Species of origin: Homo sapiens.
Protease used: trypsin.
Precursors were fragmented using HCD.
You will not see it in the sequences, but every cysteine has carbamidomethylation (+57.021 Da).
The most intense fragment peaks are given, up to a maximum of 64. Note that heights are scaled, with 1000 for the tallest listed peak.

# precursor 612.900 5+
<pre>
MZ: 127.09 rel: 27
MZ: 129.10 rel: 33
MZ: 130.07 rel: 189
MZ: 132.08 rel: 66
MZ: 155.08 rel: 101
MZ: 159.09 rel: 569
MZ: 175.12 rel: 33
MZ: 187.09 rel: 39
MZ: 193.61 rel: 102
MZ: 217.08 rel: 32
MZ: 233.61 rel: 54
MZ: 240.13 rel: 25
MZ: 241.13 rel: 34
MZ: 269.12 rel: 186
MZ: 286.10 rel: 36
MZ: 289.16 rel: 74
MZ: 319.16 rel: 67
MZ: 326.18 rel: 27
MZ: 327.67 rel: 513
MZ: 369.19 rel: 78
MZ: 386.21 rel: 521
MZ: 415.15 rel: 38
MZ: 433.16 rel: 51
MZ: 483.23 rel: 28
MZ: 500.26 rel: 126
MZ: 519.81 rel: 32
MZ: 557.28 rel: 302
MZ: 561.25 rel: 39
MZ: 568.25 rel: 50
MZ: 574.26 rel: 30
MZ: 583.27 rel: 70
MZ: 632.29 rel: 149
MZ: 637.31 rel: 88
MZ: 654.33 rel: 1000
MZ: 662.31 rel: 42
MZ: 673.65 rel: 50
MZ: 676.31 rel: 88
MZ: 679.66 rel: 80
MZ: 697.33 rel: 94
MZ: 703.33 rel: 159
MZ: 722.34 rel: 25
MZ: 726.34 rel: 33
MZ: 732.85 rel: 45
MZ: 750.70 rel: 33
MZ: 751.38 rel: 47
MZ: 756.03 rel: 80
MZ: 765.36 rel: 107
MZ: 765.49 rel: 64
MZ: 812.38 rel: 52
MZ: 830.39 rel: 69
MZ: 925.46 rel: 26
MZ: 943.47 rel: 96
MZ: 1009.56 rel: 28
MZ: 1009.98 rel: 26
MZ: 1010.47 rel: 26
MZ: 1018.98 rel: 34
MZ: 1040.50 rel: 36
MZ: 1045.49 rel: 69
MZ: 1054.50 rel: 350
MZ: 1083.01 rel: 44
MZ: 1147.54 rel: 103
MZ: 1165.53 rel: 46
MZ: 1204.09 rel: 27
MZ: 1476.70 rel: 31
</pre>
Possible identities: {"SSEEKAPTLPSDN[Deamidated]HRVEGTAWLPGNPGGR": 0.99}
Mods: deamidation on N13 | Molecular formula: C130H202N40O46 | Calculated mass: 3059.4697 Da | Share of listed intensity explained: 79% | Protein: Ataxin-1 (ATXN1, P54253) | Location: 25-53 | Protein's organism: Homo sapiens | Neutral mass: 3059.464 Da | Order taken from the database: S1-E4, P7-T8, P10-T19
Ion assignments: 175.12 -> y1, 289.16 -> y3, 386.21 -> y4, 193.61 -> y4^2, 500.26 -> y5, 557.28 -> y6, 654.33 -> y7, 327.67 -> y7^2, 433.16 -> b4, 561.25 -> b5, 632.29 -> b6, 830.39 -> b8, 943.47 -> b9, 1018.98 -> b19^2, 679.66 -> b19^3, 1054.50 -> b20^2, 703.33 -> b20^3, 1147.54 -> b21^2, 765.36 -> b21^3, 1204.09 -> b22^2, 369.19 -> y4-NH3, 483.23 -> y5-NH3, 637.31 -> y7-NH3, 319.16 -> y7-NH3^2, 286.10 -> b3-H2O, 415.15 -> b4-H2O, 812.38 -> b8-H2O, 925.46 -> b9-H2O, 1009.98 -> b19-H2O^2, 1010.47 -> b19-NH3^2, 1045.49 -> b20-H2O^2, 127.09 -> int PG-CO, 155.08 -> int PG, 217.08 -> int SE, 269.12 -> int PGN, 159.09 -> immonium W